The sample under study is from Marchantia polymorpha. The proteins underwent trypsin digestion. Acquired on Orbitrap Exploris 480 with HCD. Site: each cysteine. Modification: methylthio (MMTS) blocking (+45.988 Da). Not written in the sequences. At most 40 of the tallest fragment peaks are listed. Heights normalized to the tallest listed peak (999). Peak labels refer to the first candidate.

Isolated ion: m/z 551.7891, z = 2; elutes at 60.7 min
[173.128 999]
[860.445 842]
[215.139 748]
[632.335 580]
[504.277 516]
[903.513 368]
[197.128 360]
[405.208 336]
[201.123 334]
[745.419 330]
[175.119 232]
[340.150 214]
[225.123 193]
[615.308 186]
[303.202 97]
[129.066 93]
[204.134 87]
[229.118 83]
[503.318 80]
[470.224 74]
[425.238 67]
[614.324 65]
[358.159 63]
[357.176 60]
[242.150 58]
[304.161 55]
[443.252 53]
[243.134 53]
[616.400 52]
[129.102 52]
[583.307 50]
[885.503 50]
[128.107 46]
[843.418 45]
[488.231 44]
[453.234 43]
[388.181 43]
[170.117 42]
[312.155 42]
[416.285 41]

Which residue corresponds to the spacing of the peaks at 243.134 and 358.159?
The step is 115.025; aspartate (D) has residue mass 115.027 and matches it.

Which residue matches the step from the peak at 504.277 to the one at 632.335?
Observed 128.058, residue mass 128.059, matched to glutamine (Q).

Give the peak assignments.
175.119 (y1), 215.139 (a2), 225.123 (b2-H2O), 229.118 (internal ID), 242.150 (internal LQ), 243.134 (b2), 304.161 (y2), 340.150 (b3-H2O), 357.176 (internal DLQ), 358.159 (b3), 388.181 (y3-NH3), 405.208 (y3), 453.234 (b4-H2O), 504.277 (y4), 614.324 (y5-H2O), 615.308 (y5-NH3), 632.335 (y5), 745.419 (y6), 843.418 (y7-NH3), 860.445 (y7)

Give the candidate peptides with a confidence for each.
1. EIDLQVTER: 0.99
Likely interfering peptide: TVGTEISIVGK [z=2] - 201.123 (b2), 204.134 (y2), 303.202 (y3), 416.285 (y4), 488.231 (b5), 503.318 (y5), 616.400 (y6), 903.513 (y9)